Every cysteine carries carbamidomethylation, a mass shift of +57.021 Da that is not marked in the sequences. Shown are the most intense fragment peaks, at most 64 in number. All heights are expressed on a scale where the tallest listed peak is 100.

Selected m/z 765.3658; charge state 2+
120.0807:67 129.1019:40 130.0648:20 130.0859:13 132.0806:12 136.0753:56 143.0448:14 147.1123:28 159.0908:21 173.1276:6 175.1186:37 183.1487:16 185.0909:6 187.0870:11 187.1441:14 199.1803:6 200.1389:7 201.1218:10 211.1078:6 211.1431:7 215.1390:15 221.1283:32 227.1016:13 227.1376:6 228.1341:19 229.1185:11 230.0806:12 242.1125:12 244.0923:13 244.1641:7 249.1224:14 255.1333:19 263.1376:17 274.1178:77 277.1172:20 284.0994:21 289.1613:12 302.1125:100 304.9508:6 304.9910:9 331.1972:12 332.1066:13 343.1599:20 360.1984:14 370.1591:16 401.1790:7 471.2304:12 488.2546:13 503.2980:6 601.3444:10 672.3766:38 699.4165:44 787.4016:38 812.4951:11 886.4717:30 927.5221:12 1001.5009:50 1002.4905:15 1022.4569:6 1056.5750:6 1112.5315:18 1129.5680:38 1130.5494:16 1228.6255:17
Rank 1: DWVQDVDALQAGGR
Chance of being right: 99%
Modifications: none
Chemical formula: C65H100N20O23
Monoisotopic mass: 1528.7270 Da
Mass error: -6.5 ppm
Matched intensity: 44%
Cleavages seen: 11 of 13
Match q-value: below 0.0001
From protein: Lysine-specific demethylase 5B (Kdm5b, Q80Y84)
Residues: 1019-1032
Organism: Mus musculus
Neutral mass: 1528.717 Da
Residues whose order the peaks leave open: D1-W2
Fragment matches:
- b2, 302.1125
- a2, 274.1178
- y10, 1001.5009
- y8, 787.4016
- y7, 672.3766
- y1, 175.1186
- y9, 886.4717
- b2-H2O, 284.0994
- Imm-W, 159.0908
- VQD internal, 343.1599
- VQ internal, 228.1341
- y11-NH3, 1112.5315
- y12, 1228.6255
- y4, 360.1984
- QD internal, 244.0923
- y5, 488.2546
- y5-NH3, 471.2304
- y3, 289.1613
- y6, 601.3444
- b3, 401.1790
- VQ-CO internal, 200.1389

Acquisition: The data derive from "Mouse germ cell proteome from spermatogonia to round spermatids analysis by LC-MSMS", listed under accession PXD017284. Sample from Mus musculus. Experimental condition: material: male germ cells; fraction: fraction 1. Digestion of the proteins employed trypsin. Spectra were recorded on Q Exactive HF using HCD fragmentation.